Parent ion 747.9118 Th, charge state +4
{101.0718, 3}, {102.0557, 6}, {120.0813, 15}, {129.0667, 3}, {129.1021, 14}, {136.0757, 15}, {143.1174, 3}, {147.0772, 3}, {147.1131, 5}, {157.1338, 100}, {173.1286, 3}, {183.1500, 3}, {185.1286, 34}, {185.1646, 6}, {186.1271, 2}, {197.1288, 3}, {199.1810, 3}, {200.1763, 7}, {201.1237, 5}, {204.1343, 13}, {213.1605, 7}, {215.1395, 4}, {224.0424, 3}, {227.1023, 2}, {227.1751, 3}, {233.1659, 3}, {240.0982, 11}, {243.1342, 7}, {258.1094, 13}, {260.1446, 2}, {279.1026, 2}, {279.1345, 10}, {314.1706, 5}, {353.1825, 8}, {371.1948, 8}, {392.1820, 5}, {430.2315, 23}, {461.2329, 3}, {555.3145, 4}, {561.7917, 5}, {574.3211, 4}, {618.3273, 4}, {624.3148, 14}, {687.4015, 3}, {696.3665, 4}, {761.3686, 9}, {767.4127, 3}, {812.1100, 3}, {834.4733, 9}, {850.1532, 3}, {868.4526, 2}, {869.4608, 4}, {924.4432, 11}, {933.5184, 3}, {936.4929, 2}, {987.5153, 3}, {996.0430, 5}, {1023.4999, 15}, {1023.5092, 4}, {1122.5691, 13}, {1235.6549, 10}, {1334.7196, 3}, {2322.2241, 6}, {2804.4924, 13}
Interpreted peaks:
- 101.0718: imm Q
- 102.0557: imm E
- 129.1021: y1-H2O+
- 136.0757: imm Y
- 147.1131: y1+
- 157.1338: a2+
- 173.1286: internal LS-CO
- 185.1286: b2+
- 185.1646: internal IV-CO
- 199.1810: internal LL-CO
- 201.1237: internal LS
- 204.1343: y2+
- 213.1605: internal IV
- 215.1395: internal IE-CO
- 227.1023: internal PE
- 227.1751: internal LL
- 240.0982: internal EQ-H2O
- 243.1342: internal IE
- 258.1094: internal EQ
- 260.1446: internal MK
- 314.1706: b3+
- 353.1825: internal IEQ-H2O
- 371.1948: internal IEQ
- 430.2315: y4+
- 555.3145: b5+
- 561.7917: y10++
- 618.3273: y11++
- 624.3148: y6+
- 761.3686: y7+
- 812.1100: y22+++
- 1023.4999: y9+
- 1122.5691: y10+
- 1235.6549: y11+
- 1334.7196: y12+
- 2804.4924: y25+
Putative peptide: AIEQLLSIMKDEGLIVLVVYHGHPEGK (prob. 99%)
Chemical formula: C136H222N34O39S; Monoisotopic mass: 2987.6154 Da; Mass error: +0.9 ppm; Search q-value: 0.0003; Stretches of unproven order: A1-I2, Q4-L5, L6-I15, V19-Y20, G22-H23, P24-E25

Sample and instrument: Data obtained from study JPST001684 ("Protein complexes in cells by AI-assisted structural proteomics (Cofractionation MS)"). Biological source: Bacillus subtilis subsp. subtilis str. 168. Experimental condition: strain: 168. Peptides were generated by digestion with trypsin. The spectra were recorded on Q Exactive.